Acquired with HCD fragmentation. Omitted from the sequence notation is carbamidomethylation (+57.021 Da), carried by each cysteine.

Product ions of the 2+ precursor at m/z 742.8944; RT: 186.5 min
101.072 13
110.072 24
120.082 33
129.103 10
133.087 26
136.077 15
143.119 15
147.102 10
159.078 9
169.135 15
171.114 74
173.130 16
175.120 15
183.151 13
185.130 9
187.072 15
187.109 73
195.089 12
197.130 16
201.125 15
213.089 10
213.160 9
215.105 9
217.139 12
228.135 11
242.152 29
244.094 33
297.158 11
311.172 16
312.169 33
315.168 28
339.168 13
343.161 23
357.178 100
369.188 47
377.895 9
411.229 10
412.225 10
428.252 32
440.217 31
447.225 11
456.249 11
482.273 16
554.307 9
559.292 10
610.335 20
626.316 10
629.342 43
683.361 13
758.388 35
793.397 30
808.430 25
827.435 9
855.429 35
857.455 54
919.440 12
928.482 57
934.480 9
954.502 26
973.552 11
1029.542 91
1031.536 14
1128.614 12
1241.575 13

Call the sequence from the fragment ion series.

Precursor record: m/z 742.8944 | charge 2+ | neutral mass 1483.774 Da.

y ladder, starting at 19.018 for water plus a proton, read from the C-terminus:
y(n) 312.169: +293.151 = a gap that could be H + R
y(n) 369.188: +57.019 = G
y(n) 482.273: +113.085 = L/I
y(n) 629.342: +147.069 = F
y(n) 758.388: +129.046 = E
y(n) 857.455: +99.067 = V
y(n) 928.482: +71.027 = A
y(n) 1029.542: +101.060 = T
y(n) 1128.614: +99.072 = V
Last y ion to whole peptide (MH+): 356.17 = a gap (residues unknown)

Reading from the N-terminal end, the b series starts at a proton (1.007):
b2 171.114: +170.107 = a gap that could be A + V, or G + L/I
b3 242.152: +71.038 = A
b4 357.178: +115.026 = D
b5 456.249: +99.071 = V

Combined: <170.107>ADVTAVEFLG<293.151>. These steps give only the mass of each gap. L stands for leucine or isoleucine, which have the same mass.

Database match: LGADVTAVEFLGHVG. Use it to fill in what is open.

170.107 Da is LG, whose residues add up to 170.106.
293.151 Da is HVG, whose residues add up to 293.149.
The whole peptide comes to 1483.767 Da, against 1483.774 measured.

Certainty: confident
Marked peaks: 357.178: b4, 1029.542: y10, 171.114: b2, 187.109: int. DV-CO, 928.482: y9, 857.455: y8, 369.188: y4, 629.342: y6, 758.388: y7, 244.094: int. GAD, 312.169: y3, 120.082: imm(F), 428.252: a5, 242.152: b3, 110.072: imm(H), 343.161: int. GADV, 482.273: y5, 173.130: int. VT-CO, 143.119: a2, 201.125: int. VT, 187.072: int. AD, 339.168: b4-H2O, 1128.614: y11, 195.089: int. GH, 456.249: b5, 447.225: int. AVEF, 159.078: int. AD-CO, 215.105: int. DV